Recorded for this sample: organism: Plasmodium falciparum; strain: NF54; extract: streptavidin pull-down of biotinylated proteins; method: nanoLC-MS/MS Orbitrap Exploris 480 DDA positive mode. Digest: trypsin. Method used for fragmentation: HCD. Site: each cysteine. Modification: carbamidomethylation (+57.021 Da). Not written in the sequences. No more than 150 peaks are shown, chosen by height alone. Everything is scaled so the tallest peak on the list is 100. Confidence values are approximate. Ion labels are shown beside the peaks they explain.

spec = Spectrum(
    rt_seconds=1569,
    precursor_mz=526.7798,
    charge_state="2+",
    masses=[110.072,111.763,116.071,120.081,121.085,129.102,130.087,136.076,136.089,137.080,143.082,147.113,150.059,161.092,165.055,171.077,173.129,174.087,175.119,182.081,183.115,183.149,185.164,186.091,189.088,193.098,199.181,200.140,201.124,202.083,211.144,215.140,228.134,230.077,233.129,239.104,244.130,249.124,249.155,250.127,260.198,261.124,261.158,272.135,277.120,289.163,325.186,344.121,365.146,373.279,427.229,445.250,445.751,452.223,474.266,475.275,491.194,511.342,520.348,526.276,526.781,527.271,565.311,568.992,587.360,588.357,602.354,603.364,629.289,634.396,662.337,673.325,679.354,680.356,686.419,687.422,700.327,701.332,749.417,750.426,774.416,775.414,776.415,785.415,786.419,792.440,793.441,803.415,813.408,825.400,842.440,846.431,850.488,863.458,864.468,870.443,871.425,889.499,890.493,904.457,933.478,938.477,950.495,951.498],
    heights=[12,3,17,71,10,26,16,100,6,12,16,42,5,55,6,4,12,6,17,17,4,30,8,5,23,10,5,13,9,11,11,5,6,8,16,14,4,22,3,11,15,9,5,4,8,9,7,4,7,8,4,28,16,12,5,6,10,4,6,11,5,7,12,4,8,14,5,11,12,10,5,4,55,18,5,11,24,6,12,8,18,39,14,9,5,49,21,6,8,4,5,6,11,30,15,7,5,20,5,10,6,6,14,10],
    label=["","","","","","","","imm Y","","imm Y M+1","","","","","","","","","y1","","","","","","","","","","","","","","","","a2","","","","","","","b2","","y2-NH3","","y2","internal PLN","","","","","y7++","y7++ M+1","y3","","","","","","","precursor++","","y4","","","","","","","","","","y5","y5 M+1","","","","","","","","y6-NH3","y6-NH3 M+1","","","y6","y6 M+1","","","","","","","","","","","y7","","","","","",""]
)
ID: YPLNLYNR
Chance of being right: 99%
Mods: none; Molecular formula: C49H73N13O13; Calculated mass: 1051.5451 Da; Mass error: -0.0 ppm; Share of listed intensity explained: 33%; Measured neutral mass: 1051.545 Da; Order taken from the database: none
Likely also present: TSNDNFLLK, 2+, precursor 526.28. Ions: 147.113 [y1] | 189.088 [b2] | 260.198 [y2] | 373.279 [y3] | 520.348 [y4] | 634.396 [y5] | 749.417 [y6] | 950.495 [y8]